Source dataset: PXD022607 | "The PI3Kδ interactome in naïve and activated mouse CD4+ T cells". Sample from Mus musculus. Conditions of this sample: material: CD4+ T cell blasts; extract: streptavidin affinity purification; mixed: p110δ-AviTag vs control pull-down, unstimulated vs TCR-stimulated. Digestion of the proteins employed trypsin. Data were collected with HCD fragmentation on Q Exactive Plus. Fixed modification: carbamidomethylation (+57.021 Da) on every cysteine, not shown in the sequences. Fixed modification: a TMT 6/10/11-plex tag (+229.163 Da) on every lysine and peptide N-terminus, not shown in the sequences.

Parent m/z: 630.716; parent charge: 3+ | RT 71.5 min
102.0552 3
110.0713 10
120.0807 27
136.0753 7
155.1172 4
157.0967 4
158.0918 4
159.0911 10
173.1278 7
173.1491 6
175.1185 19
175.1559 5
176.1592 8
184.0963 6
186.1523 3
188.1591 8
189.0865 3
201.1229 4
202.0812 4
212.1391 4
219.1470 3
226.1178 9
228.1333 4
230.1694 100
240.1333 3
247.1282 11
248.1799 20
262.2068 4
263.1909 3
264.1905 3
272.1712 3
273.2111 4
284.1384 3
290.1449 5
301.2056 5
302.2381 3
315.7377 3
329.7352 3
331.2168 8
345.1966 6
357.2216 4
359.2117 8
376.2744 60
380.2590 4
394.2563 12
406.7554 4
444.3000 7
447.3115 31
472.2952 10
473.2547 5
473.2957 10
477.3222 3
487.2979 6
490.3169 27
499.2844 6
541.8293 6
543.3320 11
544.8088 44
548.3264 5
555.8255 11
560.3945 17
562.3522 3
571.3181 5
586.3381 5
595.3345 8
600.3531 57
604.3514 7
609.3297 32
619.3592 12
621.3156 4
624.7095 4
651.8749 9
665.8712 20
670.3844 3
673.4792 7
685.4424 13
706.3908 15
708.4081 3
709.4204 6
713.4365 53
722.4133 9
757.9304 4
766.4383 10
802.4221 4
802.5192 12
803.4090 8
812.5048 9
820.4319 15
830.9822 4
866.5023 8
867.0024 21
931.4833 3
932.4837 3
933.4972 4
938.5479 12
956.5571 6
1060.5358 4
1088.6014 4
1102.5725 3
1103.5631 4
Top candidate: AKEWDELLAK
Chance of being right: 0.90
Modified residues: only the fixed ones
Molecular formula: C79[13C]12H147N16[15N]3O23
Calculated mass: 1889.1231 Da
Explained intensity: 37%
Backbone bonds with an ion: 9 of 9
Source protein: Chromatin assembly factor 1 subunit A (Chaf1a, Q9QWF0)
Ion assignments: 230.1694 is intact tag, 376.2744 is y1, 544.8088 is b5^2+, 609.3297 is b6^2+, 447.3115 is y2, 665.8712 is b7^2+, 560.3945 is y3, 394.2563 is b3^2+, 802.5192 is y5, 159.0911 is imm W, 722.4133 is b8^2+, 673.4792 is y4, 487.2979 is b4^2+, 956.5571 is b4-NH3, 301.2056 is b1, 273.2111 is a1, 757.9304 is b9^2+, 624.7095 is precursor-H2O^3+, 1088.6014 is b5, 329.7352 is b2^2+, 102.0552 is imm E